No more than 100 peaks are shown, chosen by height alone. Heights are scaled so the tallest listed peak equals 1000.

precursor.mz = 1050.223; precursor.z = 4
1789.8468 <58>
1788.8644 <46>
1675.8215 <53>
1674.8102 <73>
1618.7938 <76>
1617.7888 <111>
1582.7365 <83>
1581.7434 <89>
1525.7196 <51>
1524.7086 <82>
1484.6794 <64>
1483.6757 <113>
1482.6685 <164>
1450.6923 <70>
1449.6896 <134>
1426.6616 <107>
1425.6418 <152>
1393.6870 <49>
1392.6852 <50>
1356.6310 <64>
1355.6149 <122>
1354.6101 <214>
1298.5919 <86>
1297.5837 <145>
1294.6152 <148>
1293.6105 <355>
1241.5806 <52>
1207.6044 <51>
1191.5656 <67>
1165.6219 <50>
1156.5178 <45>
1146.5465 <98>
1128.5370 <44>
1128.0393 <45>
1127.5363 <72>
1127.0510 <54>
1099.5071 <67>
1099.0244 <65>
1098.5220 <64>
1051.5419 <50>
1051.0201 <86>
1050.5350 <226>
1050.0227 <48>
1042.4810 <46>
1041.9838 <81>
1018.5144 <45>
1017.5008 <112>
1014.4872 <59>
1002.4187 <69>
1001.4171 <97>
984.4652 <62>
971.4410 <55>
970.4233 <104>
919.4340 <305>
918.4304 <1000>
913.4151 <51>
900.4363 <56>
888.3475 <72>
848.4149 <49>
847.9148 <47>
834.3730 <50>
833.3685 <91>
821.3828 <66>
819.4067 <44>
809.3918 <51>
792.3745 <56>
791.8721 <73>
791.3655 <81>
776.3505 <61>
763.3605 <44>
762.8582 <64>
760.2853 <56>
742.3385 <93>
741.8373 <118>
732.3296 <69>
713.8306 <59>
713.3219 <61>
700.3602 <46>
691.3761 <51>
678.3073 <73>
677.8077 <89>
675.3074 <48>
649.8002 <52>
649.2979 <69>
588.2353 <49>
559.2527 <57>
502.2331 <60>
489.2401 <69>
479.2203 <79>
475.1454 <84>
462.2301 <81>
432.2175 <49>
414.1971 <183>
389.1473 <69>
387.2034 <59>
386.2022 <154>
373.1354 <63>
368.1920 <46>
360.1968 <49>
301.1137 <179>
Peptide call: AGGDLPM[Oxidation]DDIGDATNEEVEGLDC[Carbamidomethyl]LIVGAPTWHTGAD[Carbamidomethyl]EQR 40%; alternatively AGGDLPM[Oxidation]DDIGDATNEEVEGLDC[Carbamidomethyl]LIVGAPTWHTGADE[Carbamidomethyl]QR 15%; alternatively AGGDLPM[Oxidation]DDIGDATNEEVEGLDC[Carbamidomethyl]LIVGAPTWH[Carbamidomethyl]TGADEQR 15%; alternatively something unlisted 30%
Same sequence; the site is what is uncertain.
Precursor neutral mass: 4196.863 Da
Fragment ions for the first candidate: 1354.6101 y11, 414.1971 b5, 301.1137 b4, 1482.6685 y13, 386.2022 a5, 1425.6418 y12, 1355.6149 y11 13C, 741.8373 y13²⁺, 1483.6757 y13 13C, 970.4233 y8, 1001.4171 b10, 742.3385 y13²⁺ 13C, 833.3685 y7, 1581.7434 y14, 677.8077 y11²⁺, 475.1454 PM[Oxidation]DD internal, 1582.7365 y14 13C, 791.3655 y14²⁺, 1041.9838 y18²⁺, 791.8721 y14²⁺ 13C, 678.3073 y11²⁺ 13C, 888.3475 b9, 732.3296 y6, 1002.4187 b10 13C, 389.1473 LDC[Carbamidomethyl] internal, 1191.5656 y21²⁺, 1099.0244 y19²⁺ 13C, 1098.5220 y19²⁺, 1484.6794 y13 13C2, 373.1354 NEE internal, 984.4652 y17²⁺, 713.3219 y12²⁺, 502.2331 LDC[Carbamidomethyl]L internal, 387.2034 C[Carbamidomethyl]LI internal, 792.3745 y14²⁺ 13C2, 1127.0510 y20²⁺, 834.3730 y7 13C, 432.2175 y3, 588.2353 PM[Oxidation]DDI internal, 848.4149 y15²⁺ 13C, 675.3074 y5, 847.9148 y15²⁺, 1042.4810 y18²⁺ 13C, 1156.5178 y9

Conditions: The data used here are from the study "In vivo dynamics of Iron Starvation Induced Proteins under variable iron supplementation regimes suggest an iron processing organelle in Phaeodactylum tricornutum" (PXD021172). The analysed material came from Phaeodactylum tricornutum. Experimental condition: material: cells. The peptides result from digestion with trypsin. The instrument used was Q Exactive Plus.